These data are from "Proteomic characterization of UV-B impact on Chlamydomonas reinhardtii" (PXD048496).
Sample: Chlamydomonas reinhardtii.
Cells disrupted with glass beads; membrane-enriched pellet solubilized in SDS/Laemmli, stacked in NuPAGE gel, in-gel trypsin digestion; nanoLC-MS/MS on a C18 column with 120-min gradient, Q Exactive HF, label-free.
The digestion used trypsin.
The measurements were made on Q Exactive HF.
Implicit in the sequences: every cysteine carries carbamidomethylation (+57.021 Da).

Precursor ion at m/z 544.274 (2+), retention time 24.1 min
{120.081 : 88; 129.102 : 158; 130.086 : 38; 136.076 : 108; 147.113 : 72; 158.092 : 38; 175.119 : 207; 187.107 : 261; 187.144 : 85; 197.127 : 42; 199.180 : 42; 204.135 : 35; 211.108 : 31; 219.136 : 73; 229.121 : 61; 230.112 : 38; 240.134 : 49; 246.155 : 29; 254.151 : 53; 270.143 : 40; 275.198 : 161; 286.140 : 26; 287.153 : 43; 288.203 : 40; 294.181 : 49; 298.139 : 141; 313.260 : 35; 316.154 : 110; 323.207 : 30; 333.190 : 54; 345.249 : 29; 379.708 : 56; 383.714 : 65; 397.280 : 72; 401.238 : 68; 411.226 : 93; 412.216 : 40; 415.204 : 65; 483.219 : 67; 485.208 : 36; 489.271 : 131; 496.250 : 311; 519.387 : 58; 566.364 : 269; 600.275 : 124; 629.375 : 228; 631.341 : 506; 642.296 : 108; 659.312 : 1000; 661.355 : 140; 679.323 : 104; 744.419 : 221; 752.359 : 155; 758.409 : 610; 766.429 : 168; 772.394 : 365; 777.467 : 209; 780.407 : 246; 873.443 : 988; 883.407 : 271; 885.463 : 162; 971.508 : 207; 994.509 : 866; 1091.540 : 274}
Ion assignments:
  175.119 y1
  333.190 y3
  496.250 y4
  659.312 y5
  772.394 y6
  873.443 y7
  316.154 b3
  158.092 y1-NH3
  298.139 b3-H2O
  411.226 b4-H2O
  187.107 a2
  136.076 immonium Y
What it could be: {"DVTLYYGTR": 0.99}
Chemical formula: C49H74N12O16
Theoretical neutral mass: 1086.5346 Da
Backbone bonds with an ion: 6 of 8
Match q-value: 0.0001
Protein: FAD-binding FR-type domain-containing protein (CHLRE_01g000350v5, A0A2K3E4N1)
Position in protein: 326-334
Taxon: Chlamydomonas reinhardtii
Measured neutral mass: 1086.533 Da